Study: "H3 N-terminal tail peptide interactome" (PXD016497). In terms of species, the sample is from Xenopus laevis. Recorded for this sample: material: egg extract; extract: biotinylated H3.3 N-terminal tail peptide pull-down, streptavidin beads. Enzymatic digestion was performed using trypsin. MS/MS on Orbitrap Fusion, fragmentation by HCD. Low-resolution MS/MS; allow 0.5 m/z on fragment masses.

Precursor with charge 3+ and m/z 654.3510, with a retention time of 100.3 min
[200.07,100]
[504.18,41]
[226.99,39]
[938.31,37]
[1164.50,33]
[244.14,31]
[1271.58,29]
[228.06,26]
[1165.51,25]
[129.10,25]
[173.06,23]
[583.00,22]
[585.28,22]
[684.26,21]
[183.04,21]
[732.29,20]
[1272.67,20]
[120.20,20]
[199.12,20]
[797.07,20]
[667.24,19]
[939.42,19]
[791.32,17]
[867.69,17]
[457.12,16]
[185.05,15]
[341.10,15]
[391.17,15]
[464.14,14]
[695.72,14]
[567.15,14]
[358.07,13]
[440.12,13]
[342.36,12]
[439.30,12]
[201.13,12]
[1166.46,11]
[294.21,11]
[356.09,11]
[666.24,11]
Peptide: QTQVQVLPEFGETPLFK
Reliability: 99%
Close rivals: none in contention
Modifications: none
Chemical formula: C91H141N21O27
Monoisotopic mass: 1960.0306 Da
Precursor mass error: +0.3 ppm
Matched intensity: 40%
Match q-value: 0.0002
Measured neutral mass: 1960.031 Da
Interpreted peaks: {"y2": 294.21, "y4": 504.18, "y7": 791.32, "y8": 938.31, "y10": 1164.50, "y10(2+)": 583.00, "b3": 358.07, "b4": 457.12, "b5": 585.28, "b6": 684.26, "b3-17": 341.10, "b4-17": 440.12, "b5-18": 567.15, "b6-18": 666.24, "b6-17": 667.24, "y8 isotope": 939.42, "y10 isotope": 1165.51}